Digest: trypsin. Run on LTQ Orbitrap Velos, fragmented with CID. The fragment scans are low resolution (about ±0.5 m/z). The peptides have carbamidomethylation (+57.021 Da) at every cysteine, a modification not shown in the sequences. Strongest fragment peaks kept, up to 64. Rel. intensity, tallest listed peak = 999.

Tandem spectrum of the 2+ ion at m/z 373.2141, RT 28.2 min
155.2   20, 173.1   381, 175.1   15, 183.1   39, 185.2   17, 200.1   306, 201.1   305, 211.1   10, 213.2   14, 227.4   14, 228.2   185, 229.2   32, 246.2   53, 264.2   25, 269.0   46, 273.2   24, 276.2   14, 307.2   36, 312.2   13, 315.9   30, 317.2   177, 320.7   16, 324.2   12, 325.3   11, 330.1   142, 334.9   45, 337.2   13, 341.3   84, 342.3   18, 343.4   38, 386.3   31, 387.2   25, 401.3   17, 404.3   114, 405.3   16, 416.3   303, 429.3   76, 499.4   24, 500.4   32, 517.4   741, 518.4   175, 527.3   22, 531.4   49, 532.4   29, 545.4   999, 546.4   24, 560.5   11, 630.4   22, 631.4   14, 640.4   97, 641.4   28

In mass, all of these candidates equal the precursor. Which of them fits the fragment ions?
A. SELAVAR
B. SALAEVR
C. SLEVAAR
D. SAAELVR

C, which is SLEVAAR. Matched b and y ion counts: 6 for A, 3 for B, 10 for C and 3 for D.

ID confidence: near certain
Peak identities: 246.2 (y2), 317.2 (y3), 416.3 (y4), 545.4 (y5), 273.2 (y5^2), 330.1 (b3), 429.3 (b4), 500.4 (b5), 228.2 (y2-H2O), 527.3 (y5-H2O), 640.4 (y6-H2O), 183.1 (b2-H2O), 173.1 (a2), 546.4 (y5+i)